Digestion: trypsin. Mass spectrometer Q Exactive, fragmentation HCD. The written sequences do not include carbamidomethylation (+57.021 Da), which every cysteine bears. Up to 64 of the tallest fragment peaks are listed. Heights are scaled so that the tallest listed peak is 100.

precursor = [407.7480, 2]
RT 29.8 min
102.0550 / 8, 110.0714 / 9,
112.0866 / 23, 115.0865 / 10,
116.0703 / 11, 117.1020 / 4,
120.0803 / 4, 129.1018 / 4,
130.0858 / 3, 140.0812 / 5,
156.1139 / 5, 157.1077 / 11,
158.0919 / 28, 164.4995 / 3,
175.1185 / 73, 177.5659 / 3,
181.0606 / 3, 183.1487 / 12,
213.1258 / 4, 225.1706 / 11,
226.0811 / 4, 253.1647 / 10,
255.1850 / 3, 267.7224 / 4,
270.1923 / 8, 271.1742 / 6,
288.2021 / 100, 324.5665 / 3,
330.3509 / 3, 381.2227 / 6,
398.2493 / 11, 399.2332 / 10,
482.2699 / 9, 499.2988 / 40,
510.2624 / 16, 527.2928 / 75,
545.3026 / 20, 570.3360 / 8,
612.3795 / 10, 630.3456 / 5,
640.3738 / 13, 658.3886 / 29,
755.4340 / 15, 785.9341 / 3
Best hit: RLEAGLR, probability 50%; else RIEAGIR, probability 50%
These differ only by I and L, which have the same mass.
Annotated peaks under the best match: Imm-E (102.0550); Imm-R-NH3 (112.0866); y1-H2O (157.1077); y1-NH3 (158.0919); y1 (175.1185); b2-NH3 (253.1647); b2 (270.1923); y2-NH3 (271.1742); y2 (288.2021); b3-H2O (381.2227); y4-H2O (398.2493); b3 (399.2332); a5 (499.2988); b5-NH3 (510.2624); b5 (527.2928); y5 (545.3026); a6 (612.3795); b6 (640.3738); y6 (658.3886)